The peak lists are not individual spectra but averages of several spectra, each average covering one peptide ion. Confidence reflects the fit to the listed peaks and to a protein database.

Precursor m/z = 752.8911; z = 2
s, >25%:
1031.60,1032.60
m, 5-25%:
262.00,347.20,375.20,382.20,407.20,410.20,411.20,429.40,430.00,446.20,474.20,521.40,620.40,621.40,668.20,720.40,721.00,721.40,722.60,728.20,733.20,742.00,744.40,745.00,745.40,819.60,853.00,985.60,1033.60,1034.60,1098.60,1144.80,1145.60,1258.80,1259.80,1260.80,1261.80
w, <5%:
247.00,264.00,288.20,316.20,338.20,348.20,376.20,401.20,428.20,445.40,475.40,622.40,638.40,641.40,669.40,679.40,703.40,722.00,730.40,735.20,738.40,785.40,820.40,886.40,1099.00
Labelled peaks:
* 407.20 = y3 +MEK
* 621.40 = y5 +TI
* 720.40 = y6 +V
* 819.60 = y7 +V
* 410.20 = y7^2
* 1031.60 = y9 +PD
* 1144.80 = y10 +L
* 1258.80 = y12 +GG
* 474.20 = b5
* 785.40 = b8 +PDV
* 985.60 = b10 +VT
* 1098.60 = b11 +I
* 446.20 = a5
* 475.40 = b5 isotope
* 622.40 = y5 isotope
* 820.40 = y7 isotope
* 1032.60 = y9 isotope
Possible peptides:
- VM(ox)GGLPDVVTIMEK | 99%
Chemical formula: C65H113N15O21S2
Intensity explained: 50%
Order taken from the database: V1-M2, P6-D7, M12-K14

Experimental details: The analysed material came from Danio rerio. MS2 fragmentation method: CID. Fragment m/z values are accurate only to about 0.5.